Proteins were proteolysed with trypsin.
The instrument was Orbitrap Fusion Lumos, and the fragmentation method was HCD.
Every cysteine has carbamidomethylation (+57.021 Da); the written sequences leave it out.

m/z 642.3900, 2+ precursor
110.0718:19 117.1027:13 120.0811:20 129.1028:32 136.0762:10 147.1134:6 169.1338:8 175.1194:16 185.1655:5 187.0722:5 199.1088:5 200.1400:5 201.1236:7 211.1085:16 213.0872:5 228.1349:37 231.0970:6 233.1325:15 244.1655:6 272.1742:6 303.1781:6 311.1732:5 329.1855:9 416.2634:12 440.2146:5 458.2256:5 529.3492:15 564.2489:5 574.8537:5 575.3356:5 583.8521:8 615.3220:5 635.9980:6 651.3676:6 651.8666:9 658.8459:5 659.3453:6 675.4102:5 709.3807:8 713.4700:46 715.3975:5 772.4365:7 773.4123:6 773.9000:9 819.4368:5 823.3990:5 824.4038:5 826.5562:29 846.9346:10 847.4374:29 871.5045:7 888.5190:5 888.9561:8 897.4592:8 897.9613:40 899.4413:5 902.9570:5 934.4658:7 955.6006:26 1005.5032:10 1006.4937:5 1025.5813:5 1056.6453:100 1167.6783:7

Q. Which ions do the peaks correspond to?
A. 175.12: y1, 303.18: y2, 416.26: y3, 529.35: y4, 713.47: y6, 826.56: y7, 955.60: y8, 1056.65: y9, 228.13: b2, 329.19: b3, 458.23: b4, 1167.68: y10-NH3, 583.85: y10-H2O++, 211.11: b2-NH3, 311.17: b3-H2O, 440.21: b4-H2O, 200.14: a2, 213.09: int(TE-H2O), 231.10: int(TE)

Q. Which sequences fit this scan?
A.
#1 VQTEIALLLQR (prob. 99%)

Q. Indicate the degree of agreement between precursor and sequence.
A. Against the calculated m/z of 642.3877, the error is +3.6 ppm.

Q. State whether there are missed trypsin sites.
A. No.

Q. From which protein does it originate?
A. Mitogen-activated protein kinase kinase kinase 7 (MAP3K7, O43318), residues 536 to 546.

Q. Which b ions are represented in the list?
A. b2, b3 and b4.